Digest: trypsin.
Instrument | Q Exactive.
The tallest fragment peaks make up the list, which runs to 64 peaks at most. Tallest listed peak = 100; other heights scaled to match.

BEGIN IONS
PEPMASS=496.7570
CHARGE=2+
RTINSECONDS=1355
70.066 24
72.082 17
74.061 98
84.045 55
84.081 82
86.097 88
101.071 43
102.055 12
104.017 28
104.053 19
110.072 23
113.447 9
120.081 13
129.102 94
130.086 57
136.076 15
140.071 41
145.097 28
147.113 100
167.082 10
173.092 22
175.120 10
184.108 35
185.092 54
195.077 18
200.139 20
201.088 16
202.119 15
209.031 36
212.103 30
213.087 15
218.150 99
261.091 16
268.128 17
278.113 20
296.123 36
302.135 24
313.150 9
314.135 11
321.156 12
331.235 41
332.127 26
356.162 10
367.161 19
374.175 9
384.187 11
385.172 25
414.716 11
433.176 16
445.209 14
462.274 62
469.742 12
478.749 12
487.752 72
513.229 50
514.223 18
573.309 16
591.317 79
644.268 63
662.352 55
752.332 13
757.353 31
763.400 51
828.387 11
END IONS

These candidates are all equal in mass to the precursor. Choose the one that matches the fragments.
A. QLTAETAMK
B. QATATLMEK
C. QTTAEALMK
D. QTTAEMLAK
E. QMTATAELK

Pick D, QTTAEMLAK. Matching b and y ions: 1 for A, 1 for B, 5 for C, 7 for D and 1 for E.

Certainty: 99%
Annotation:
mz,ion
74.061,imm T
84.045,imm E-H2O
84.081,imm K-NH3
86.097,imm L/I
101.071,a1
102.055,imm E
104.053,imm M
129.102,y1-H2O
130.086,y1-NH3
145.097,int TA-CO
147.113,y1
173.092,int TA
200.139,y2-H2O
201.088,int AE
202.119,a2
212.103,b2-H2O
213.087,b2-NH3
218.150,y2
261.091,int EM
302.135,int TAE
313.150,b3-H2O
314.135,b3-NH3
331.235,y3
332.127,int AEM
356.162,int EML-H2O
374.175,int EML
384.187,b4-H2O
385.172,b4-NH3
433.176,int TAEM
445.209,int AEML
462.274,y4
487.752,precursor-H2O(2+)
513.229,b5-H2O
573.309,y5-H2O
591.317,y5
644.268,b6-H2O
662.352,y6
757.353,b7-H2O
763.400,y7
828.387,b8-H2O